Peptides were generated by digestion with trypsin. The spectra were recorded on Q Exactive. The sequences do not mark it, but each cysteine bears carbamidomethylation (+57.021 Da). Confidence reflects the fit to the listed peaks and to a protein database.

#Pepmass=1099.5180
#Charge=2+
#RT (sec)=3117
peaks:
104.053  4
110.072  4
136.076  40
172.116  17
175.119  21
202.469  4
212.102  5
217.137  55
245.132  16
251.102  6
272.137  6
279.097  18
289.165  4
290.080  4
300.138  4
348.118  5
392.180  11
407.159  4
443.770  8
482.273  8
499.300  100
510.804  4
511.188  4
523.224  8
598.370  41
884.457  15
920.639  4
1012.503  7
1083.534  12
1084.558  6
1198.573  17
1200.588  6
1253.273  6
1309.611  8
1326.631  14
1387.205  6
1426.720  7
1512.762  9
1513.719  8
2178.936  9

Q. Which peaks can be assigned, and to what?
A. 175.119 (y1), 289.165 (y2), 499.300 (y4), 598.370 (y5), 884.457 (y8), 1012.503 (y9), 1083.534 (y10), 1198.573 (y11), 1326.631 (y12), 1512.762 (y14), 245.132 (b2), 523.224 (b4), 272.137 (y2-17), 482.273 (y4-17), 1309.611 (y12-17), 217.137 (a2), 251.102 (internal YS), 279.097 (internal YD), 392.180 (internal IYD), 104.053 (imm(M)), 136.076 (imm(Y))

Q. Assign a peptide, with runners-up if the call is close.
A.
* MIYDYSVQDAQGNDVPLNR (99%)